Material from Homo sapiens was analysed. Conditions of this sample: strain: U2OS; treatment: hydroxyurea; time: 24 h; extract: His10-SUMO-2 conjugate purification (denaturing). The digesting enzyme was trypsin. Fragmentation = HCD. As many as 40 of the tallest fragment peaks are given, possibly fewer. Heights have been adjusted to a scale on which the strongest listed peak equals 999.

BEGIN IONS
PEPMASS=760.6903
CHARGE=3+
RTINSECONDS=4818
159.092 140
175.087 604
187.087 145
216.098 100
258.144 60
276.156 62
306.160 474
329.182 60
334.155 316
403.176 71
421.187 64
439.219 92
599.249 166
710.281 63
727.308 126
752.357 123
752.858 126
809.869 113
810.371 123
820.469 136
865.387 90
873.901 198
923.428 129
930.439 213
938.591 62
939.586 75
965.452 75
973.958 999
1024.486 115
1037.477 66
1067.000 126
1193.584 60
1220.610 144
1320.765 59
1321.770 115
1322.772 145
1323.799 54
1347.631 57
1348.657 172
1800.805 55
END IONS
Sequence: FWSLQDYFRNPVQC[Carbamidomethyl]YEK
Certainty: near certain
Precursor error: +0.9 ppm; Matched intensity: 67%; Bond coverage: 13 of 16
Ions assigned: 276.16 = y2; 439.22 = y3; 599.25 = y4; 727.31 = y5; 923.43 = y7; 1037.48 = y8; 1193.58 = y9; 752.36 = y11^2; 809.87 = y12^2; 873.90 = y13^2; 930.44 = y14^2; 973.96 = y15^2; 1067.00 = y16^2; 334.16 = b2; 421.19 = b3; 258.14 = y2-H2O; 710.28 = y5-NH3; 865.39 = y13-NH3^2; 965.45 = y15-NH3^2; 403.18 = b3-H2O; 306.16 = a2; 329.18 = internal-SLQ; 159.09 = W immonium; 752.86 = y11^2 M+1; 810.37 = y12^2 M+1